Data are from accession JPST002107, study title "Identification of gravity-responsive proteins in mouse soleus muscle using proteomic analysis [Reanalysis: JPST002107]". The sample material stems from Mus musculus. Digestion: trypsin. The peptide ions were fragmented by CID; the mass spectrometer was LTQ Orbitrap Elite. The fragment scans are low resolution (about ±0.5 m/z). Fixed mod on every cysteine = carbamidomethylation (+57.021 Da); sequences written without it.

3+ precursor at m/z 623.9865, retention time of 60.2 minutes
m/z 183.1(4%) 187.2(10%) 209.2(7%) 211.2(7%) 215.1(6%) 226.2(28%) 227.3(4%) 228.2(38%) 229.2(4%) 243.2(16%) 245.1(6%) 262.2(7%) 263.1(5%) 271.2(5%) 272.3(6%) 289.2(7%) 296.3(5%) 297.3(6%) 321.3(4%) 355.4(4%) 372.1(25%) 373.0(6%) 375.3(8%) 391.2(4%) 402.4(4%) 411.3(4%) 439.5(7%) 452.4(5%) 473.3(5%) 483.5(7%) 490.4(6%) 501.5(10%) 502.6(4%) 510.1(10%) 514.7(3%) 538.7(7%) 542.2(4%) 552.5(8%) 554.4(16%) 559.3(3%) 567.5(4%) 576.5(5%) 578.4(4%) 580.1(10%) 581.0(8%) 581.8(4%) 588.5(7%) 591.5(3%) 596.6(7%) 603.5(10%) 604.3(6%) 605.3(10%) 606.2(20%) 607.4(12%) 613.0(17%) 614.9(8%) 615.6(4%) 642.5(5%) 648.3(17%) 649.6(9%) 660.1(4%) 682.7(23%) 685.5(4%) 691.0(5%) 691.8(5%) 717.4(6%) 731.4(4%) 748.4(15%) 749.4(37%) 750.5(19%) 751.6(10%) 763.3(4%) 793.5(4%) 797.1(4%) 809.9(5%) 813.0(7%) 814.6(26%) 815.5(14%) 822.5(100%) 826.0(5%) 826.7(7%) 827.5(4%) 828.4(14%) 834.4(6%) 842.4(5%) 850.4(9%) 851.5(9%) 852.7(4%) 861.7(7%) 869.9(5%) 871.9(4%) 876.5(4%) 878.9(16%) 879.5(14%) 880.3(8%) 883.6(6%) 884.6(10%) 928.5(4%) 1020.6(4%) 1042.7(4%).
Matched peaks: y3 +PKK = 372.1, y4 +E = 501.5, y5 +F = 648.3, y6 +T = 749.4, y7 +T = 850.4, y9++ +KE = 554.4, y12++ +DLC = 748.4, y14++ +NF = 878.9, b2 +LN = 228.2, b6 = 763.3, b8 +KE = 1020.6, y3 13C = 373.0, y4 13C = 502.6, y6 13C = 750.5
Possible identities:
- LNFDLCKETTFEPKK [0.99]
Modifications: only the fixed ones; Elemental formula: C84H132N20O26S; Mass error: +1.8 ppm; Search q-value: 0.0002; Protein: Myosin-binding protein C, slow-type (Mybpc1, A0A571BEN1); Location: 656-670; Measured neutral mass: 1868.938 Da; Residues whose order the peaks leave open: D4-C6, K7-E8, P13-K15